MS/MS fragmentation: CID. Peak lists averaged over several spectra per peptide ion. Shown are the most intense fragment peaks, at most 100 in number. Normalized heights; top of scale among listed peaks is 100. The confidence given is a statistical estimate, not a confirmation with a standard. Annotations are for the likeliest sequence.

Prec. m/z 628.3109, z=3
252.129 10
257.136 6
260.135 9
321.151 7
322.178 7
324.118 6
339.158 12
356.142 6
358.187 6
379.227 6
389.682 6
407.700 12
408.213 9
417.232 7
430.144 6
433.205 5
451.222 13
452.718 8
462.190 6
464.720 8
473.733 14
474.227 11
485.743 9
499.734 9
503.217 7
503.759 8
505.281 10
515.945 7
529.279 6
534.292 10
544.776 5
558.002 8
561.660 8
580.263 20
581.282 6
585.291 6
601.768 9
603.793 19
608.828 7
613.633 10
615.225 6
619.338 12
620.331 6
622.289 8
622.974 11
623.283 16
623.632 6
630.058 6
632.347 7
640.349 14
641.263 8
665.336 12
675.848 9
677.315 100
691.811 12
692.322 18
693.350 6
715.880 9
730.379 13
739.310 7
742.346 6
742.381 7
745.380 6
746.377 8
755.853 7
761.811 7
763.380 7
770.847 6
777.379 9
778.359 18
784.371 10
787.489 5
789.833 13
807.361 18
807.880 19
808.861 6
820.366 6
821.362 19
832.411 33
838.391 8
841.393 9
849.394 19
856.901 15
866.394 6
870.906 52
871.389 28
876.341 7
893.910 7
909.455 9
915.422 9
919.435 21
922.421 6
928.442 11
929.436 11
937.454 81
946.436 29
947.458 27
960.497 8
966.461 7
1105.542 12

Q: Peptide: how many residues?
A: The peptide is 17 residues long.

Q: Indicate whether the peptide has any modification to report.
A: None.

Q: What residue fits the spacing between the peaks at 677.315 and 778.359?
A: Gap: 101.044 | Match: threonine (T) | Residue mass: 101.048

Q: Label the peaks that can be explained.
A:
322.178 y2
451.222 y3
580.263 y4
677.315 y5
339.158 y5 2+
778.359 y6
389.682 y6 2+
849.394 y7
946.436 y8
473.733 y8 2+
619.338 b5
763.380 b7
937.454 b9
1105.542 b11
603.793 b12 2+
433.205 y3-H2O
928.442 y8-H2O
929.436 y8-NH3
464.720 y8-H2O 2+
745.380 b7-H2O
746.377 b7-NH3
832.411 b8-H2O
919.435 b9-H2O
544.776 b11-NH3 2+
909.455 a9
622.289 parent-H2O 3+
356.142 int PEE
474.227 y8 2+ iso1
620.331 b5 iso1

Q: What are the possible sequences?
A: KYVVEGSSSPATPEEFR, very high

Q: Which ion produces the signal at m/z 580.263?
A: m/z 580.263 represents y4, namely the last 4 residues (EEFR), charge 1+.

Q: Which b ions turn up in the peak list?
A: b5, b7, b9, b11 and b12.

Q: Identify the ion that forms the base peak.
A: That's y5 at m/z 677.315, in other words the last 5 residues (PEEFR), charge 1+.

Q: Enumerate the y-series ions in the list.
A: y2, y3, y4, y5, y6, y7 and y8.